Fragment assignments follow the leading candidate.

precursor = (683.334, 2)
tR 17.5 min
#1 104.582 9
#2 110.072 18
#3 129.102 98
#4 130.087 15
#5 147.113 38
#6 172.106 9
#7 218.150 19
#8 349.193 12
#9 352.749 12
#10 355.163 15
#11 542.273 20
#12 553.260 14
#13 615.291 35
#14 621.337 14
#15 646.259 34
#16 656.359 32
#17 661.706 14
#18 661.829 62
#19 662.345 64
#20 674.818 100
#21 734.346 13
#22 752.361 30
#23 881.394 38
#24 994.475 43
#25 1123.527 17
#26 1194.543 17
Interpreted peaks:
precursor-NH3++: 674.818
y1-H2O: 129.102
y8: 994.475
y7: 881.394
y1: 147.113
y5: 615.291
y6: 752.361
y2: 218.150
Imm-H: 110.072
y9: 1123.527
y10: 1194.543
b3-NH3: 355.163
y1-NH3: 130.087
y9-H2O++: 553.260
b6-NH3: 734.346
y3: 349.193
b1: 172.106
Leading candidate: [Carbamyl]-KAEIEHHEMAK
Confidence in the match: 99%
Modified residues: carbamylation on the N-terminus | Chemical formula: C57H92N18O19S | Intensity explained: 67% | Cleavages seen: 9 of 10 | From protein: Protein polybromo-1 (PBRM1, Q86U86) | Organism: Homo sapiens | Neutral mass: 1364.653 Da | Stretches of unproven order: H7-E8

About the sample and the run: The analysed material came from Homo sapiens. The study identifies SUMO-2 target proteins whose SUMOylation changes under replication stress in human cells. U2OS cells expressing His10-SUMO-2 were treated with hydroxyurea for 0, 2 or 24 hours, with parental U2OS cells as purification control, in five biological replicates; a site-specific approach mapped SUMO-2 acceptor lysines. The sample: strain: U2OS; treatment: hydroxyurea; time: 24 h; extract: His10-SUMO-2 conjugate purification (denaturing). The peptides result from digestion with trypsin. Fragmentation = HCD.